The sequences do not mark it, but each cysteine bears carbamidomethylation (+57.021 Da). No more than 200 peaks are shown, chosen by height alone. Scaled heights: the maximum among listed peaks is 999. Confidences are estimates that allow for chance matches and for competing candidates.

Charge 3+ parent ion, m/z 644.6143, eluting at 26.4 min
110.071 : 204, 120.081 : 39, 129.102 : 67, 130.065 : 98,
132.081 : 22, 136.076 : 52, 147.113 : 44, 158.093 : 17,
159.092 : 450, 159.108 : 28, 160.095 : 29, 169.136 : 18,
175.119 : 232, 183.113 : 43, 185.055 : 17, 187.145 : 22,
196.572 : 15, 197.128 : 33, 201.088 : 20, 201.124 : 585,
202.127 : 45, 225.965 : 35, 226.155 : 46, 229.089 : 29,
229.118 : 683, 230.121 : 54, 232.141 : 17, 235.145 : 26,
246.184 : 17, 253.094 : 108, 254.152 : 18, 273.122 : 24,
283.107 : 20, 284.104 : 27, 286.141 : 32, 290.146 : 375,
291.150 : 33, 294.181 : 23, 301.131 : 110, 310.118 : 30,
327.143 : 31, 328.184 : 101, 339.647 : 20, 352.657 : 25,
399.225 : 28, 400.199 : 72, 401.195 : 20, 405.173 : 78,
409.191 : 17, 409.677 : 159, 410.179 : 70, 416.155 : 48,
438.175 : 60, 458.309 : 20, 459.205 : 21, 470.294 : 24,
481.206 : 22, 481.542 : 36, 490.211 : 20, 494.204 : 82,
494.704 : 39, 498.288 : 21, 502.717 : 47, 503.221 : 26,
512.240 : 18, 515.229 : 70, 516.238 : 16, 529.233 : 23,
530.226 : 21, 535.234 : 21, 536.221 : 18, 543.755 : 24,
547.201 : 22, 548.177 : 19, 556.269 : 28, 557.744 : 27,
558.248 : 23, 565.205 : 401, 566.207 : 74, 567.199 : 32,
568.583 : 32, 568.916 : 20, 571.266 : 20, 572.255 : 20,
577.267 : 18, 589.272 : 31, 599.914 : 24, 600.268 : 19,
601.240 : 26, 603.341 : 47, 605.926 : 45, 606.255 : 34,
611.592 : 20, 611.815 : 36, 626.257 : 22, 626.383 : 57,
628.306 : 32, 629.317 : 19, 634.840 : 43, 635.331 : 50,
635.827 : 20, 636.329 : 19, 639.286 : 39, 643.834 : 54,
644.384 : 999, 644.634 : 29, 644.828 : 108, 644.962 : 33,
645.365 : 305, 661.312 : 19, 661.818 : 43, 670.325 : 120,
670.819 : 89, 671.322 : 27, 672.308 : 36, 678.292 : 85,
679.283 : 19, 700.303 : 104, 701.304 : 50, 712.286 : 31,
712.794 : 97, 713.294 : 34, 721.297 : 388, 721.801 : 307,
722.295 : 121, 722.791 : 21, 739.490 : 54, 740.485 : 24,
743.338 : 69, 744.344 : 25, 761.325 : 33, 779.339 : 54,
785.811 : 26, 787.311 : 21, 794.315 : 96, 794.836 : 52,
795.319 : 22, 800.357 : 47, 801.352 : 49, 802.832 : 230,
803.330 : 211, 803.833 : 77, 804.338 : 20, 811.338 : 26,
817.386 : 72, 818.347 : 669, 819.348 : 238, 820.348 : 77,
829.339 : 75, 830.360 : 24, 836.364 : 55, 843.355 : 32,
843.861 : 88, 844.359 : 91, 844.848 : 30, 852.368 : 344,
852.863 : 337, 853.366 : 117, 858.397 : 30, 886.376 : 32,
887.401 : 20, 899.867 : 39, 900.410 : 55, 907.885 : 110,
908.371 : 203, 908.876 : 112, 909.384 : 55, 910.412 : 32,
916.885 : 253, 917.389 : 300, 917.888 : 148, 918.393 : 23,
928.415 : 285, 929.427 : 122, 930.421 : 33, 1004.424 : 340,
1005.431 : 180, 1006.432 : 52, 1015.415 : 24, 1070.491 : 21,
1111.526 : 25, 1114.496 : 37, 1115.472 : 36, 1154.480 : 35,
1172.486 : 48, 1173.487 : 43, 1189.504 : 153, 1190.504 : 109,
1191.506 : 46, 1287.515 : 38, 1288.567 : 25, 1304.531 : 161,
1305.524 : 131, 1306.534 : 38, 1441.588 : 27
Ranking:
1) VEVYHDGQWGT(-18.01)ICDDR (0.85)
Elemental formula: C83H118N24O28S
Share of listed intensity explained: 69%
Measured neutral mass: 1930.821 Da
Stretches of unproven order: none
Peak identities:
| m/z | ion |
|---|---|
| 110.071 | imm H |
| 136.076 | imm Y |
| 158.093 | y1-NH3 |
| 159.092 | imm W |
| 160.095 | imm W iso1 |
| 175.119 | y1 |
| 197.128 | int T(-18.01)I |
| 201.124 | a2 |
| 202.127 | a2 iso1 |
| 229.118 | b2 |
| 230.121 | b2 iso1 |
| 253.094 | int HD |
| 254.152 | int GT(-18.01)I |
| 273.122 | y2-NH3 |
| 283.107 | y4²⁺ |
| 290.146 | y2 |
| 291.150 | y2 iso1 |
| 301.131 | int YH |
| 327.143 | int WGT(-18.01) |
| 328.184 | b3 |
| 339.647 | y5²⁺ |
| 400.199 | int VYH |
| 405.173 | y3 |
| 409.677 | y7²⁺ |
| 410.179 | y7²⁺ iso1 |
| 416.155 | int YHD |
| 438.175 | int HDGQ |
| 494.204 | y8-NH3²⁺ |
| 494.704 | y8-NH3²⁺ iso1 |
| 502.717 | y8²⁺ |
| 503.221 | y8²⁺ iso1 |
| 515.229 | int VYHD |
| 548.177 | y4-NH3 |
| 565.205 | y4 |
| 566.207 | y4 iso1 |
| 568.583 | y14³⁺ |
| 568.916 | y14³⁺ iso1 |
| 611.592 | y15³⁺ |
| 628.306 | b5 |
| 678.292 | y5 |
| 712.286 | y12-H2O²⁺ |
| 712.794 | y12-NH3²⁺ |
| 713.294 | y12-NH3²⁺ iso1 |
| 721.297 | y12²⁺ |
| 721.801 | y12²⁺ iso1 |
| 743.338 | b6 |
| 744.344 | b6 iso1 |
| 761.325 | y6 |
| 794.315 | y13-NH3²⁺ |
| 800.357 | b7 |
| 802.832 | y13²⁺ |
| 803.330 | y13²⁺ iso1 |
| 803.833 | y13²⁺ iso2 |
| 804.338 | y13²⁺ iso3 |
| 818.347 | y7 |
| 819.348 | y7 iso1 |
| 820.348 | y7 iso2 |
| 843.355 | y14-H2O²⁺ |
| 843.861 | y14-NH3²⁺ |
| 844.359 | y14-NH3²⁺ iso1 |
| 852.368 | y14²⁺ |
| 852.863 | y14²⁺ iso1 |
| 853.366 | y14²⁺ iso2 |
| 907.885 | y15-H2O²⁺ |
| 908.371 | y15-NH3²⁺ |
| 908.876 | y15-NH3²⁺ iso1 |
| 909.384 | y15-NH3²⁺ iso2 |
| 910.412 | b8-H2O |
| 916.885 | y15²⁺ |
| 917.389 | y15²⁺ iso1 |
| 917.888 | y15²⁺ iso2 |
| 918.393 | y15²⁺ iso3 |
| 928.415 | b8 |
| 1004.424 | y8 |
| 1005.431 | y8 iso1 |
| 1006.432 | y8 iso2 |
| 1114.496 | b9 |
| 1154.480 | b10-NH3 |
| 1172.486 | y10-NH3 |
| 1173.487 | y10-NH3 iso1 |
| 1189.504 | y10 |
| 1190.504 | y10 iso1 |
| 1191.506 | y10 iso2 |
| 1287.515 | y11-NH3 |
| 1304.531 | y11 |
| 1305.524 | y11 iso1 |
| 1306.534 | y11 iso2 |
| 1441.588 | y12 |

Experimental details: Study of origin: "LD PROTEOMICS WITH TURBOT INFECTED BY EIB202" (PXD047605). Sample origin: Scophthalmus maximus. Recorded for this sample: material: liver lipid droplets; time: 48 hours post-injection; treatment: PBS injection (control). Peptides were produced with trypsin as the protease. Acquisition: HCD on Q Exactive HF.